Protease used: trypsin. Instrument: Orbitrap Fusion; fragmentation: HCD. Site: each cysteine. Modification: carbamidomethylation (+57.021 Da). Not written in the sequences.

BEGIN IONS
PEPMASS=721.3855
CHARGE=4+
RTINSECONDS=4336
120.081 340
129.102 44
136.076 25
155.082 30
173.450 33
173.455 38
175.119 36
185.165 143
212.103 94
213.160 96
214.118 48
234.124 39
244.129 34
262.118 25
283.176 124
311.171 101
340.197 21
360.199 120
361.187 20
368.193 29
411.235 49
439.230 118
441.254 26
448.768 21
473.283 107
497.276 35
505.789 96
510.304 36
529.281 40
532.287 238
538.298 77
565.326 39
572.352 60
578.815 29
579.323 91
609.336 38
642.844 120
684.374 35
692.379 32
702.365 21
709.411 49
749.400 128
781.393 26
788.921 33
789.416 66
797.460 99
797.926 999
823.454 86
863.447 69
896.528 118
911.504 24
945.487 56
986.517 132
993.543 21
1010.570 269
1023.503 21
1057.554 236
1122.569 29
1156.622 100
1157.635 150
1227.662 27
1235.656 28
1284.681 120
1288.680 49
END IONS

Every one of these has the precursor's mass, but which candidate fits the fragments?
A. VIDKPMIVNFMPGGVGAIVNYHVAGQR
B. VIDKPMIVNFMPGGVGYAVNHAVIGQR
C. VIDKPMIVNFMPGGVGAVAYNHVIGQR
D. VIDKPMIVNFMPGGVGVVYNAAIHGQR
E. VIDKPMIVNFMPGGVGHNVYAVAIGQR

Answer: C (VIDKPMIVNFMPGGVGAVAYNHVIGQR). Count of matched b and y ions: 22 for A, 25 for B, 29 for C, 20 for D and 21 for E.

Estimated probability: 99%
Fragment assignments:
  797.926 y16^2
  120.081 imm(F)
  1010.570 b9
  532.287 y16^3
  1057.554 y9
  1157.635 b10
  185.165 a2
  986.517 y8
  749.400 y15^2
  360.199 y3
  1284.681 y12
  642.844 y12^2
  896.528 b8
  439.230 internal-PGGVGA
  473.283 y4
  311.171 internal-PGGV
  1156.622 y10
  797.460 b7
  213.160 b2
  505.789 b9^2
  212.103 internal-PGG
  579.323 b10^2
  823.454 y7
  863.447 y17^2
  789.416 y16-NH3^2
  572.352 y5
  709.411 y6
  1288.680 b11
  214.118 internal-VN
  529.281 y9^2
  234.124 internal-NF-CO
  175.119 y1
  684.374 b6
  497.276 b9-NH3^2
  244.129 internal-DK
  692.379 y13^2
  155.082 internal-PG
  578.815 y10^2
  368.193 internal-PGGVG
  1227.662 y11
  441.254 internal-PMIV
  136.076 imm(Y)
  262.118 internal-NF
  702.365 internal-PMIVNF
  448.768 b8^2
  993.543 b9-NH3
  361.187 internal-VNF